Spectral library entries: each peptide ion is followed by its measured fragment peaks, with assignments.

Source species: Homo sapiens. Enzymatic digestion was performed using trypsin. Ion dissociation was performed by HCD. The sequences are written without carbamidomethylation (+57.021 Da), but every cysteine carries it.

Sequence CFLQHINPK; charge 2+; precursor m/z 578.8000
101.071, 8 "imm Q" / 110.071, 18 "imm H" / 120.081, 19 "imm F" / 129.102, 35 "y1-H2O" / 130.086, 7 "y1-NH3" / 133.043, 20 "a1" /
136.075, 24 / 147.113, 18 "y1" / 175.119, 8 / 189.101, 9 / 217.097, 10 / 226.154, 15 "y2-H2O" /
244.165, 53 "y2" / 263.084, 11 / 280.111, 100 "a2" / 308.106, 42 "b2" / 329.218, 5 / 341.180, 9 "y3-NH3" /
347.182, 8 / 358.207, 32 "y3" / 365.192, 12 "int(HIN)" / 379.208, 14 "int(LQH)" / 421.190, 19 "b3" / 471.292, 11 "y4" /
476.221, 5 / 492.293, 5 "int(LQHI)" / 498.782, 6 "y8++" / 570.289, 7 "precursor-NH3++" / 606.339, 8 / 608.349, 28 "y5" /
658.312, 7 "a5" / 669.283, 6 "b5-NH3" / 686.306, 12 "b5" / 718.399, 7 / 719.383, 13 "y6-NH3" / 736.406, 19 "y6" /
799.393, 10 "b6" / 849.491, 35 "y7" / 896.412, 5 "b7-NH3" / 913.436, 11 "b7"
Assignment confidence: confident

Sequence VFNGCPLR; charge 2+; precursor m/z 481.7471
101.071, 3 / 120.081, 73 "imm F" / 129.102, 11 / 133.127, 21 / 155.081, 10 / 173.092, 12 /
175.118, 8 "y1" / 183.076, 9 / 185.127, 3 / 200.102, 10 / 201.086, 6 / 219.149, 56 "a2" /
226.118, 3 / 247.144, 13 "b2" / 248.190, 3 / 254.113, 2 / 260.196, 6 / 262.118, 5 "int(FN)" /
264.221, 20 / 271.140, 6 / 312.117, 2 / 319.138, 3 "int(FNG)" / 329.144, 3 / 337.213, 3 /
368.230, 12 "y3-NH3" / 385.254, 18 "y3" / 400.180, 3 / 434.326, 3 / 511.211, 5 / 545.284, 5 "y4" /
563.368, 11 / 582.249, 5 / 602.307, 32 "y5" / 674.400, 9 / 699.321, 12 "y6-NH3" / 716.348, 100 "y6" /
727.313, 2 / 762.460, 7 / 846.388, 10 "y7-NH3" / 863.415, 27 "y7"
Assignment confidence: confident